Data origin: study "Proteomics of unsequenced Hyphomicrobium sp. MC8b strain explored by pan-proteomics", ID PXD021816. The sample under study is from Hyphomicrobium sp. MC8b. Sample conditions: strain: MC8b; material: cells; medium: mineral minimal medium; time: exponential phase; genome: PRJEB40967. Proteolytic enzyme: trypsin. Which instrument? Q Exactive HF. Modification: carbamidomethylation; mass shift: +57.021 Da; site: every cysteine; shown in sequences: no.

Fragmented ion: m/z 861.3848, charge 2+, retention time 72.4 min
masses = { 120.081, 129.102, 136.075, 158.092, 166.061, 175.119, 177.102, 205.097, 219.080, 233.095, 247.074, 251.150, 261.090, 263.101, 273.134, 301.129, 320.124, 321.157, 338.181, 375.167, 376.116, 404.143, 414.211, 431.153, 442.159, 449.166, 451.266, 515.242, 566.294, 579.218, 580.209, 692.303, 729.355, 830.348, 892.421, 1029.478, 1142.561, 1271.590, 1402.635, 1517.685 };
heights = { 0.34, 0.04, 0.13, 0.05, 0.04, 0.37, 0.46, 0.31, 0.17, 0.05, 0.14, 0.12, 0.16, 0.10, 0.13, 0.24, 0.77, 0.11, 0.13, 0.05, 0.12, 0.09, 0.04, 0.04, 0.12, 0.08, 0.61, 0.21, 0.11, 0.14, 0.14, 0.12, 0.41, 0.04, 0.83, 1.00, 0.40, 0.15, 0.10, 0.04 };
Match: no reliable match
Neutral mass: 1720.755 Da